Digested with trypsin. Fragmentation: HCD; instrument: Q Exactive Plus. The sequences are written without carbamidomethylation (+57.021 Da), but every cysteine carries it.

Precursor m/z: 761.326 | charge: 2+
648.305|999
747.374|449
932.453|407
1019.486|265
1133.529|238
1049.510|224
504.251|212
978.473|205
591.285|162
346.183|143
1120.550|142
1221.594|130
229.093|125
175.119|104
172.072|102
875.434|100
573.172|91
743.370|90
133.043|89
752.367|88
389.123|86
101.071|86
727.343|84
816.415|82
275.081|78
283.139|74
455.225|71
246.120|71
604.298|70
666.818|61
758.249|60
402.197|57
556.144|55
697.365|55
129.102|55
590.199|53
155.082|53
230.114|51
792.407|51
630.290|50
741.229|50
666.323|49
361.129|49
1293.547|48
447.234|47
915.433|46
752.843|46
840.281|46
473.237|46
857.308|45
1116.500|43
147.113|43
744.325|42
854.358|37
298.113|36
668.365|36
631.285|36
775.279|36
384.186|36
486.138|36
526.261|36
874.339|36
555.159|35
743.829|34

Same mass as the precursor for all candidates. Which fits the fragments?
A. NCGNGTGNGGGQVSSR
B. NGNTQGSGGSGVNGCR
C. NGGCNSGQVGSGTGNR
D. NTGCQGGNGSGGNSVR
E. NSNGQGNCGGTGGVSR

C. For the b and y ions, the match counts are 5 for A, 2 for B, 17 for C, 1 for D and 1 for E.

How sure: almost certain, 99%
Ion assignments:
- imm(Q), 101.071
- imm(C(cam)), 133.043
- b2, 172.072
- y1, 175.119
- b3, 229.093
- internal CN, 275.081
- y3, 346.183
- a4, 361.129
- b4, 389.123
- y4, 447.234
- b5-NH3, 486.138
- y5, 504.251
- b6-NH3, 573.172
- b6, 590.199
- y6, 591.285
- y7-H2O, 630.290
- y7-NH3, 631.285
- y7, 648.305
- y8, 747.374
- b8-NH3, 758.249
- b8, 775.279
- b9, 874.339
- y9, 875.434
- y10-NH3, 915.433
- y10, 932.453
- y11, 1019.486
- y12-NH3, 1116.500
- y12, 1133.529
Likely interfering peptide: ATQTAAGETSEEAKK, 2+, precursor 761.38. Ions: y1 147.113, b4 402.197, b5 473.237, y7 792.407, y9 978.473, y10 1049.510, y11 1120.550, y12 1221.594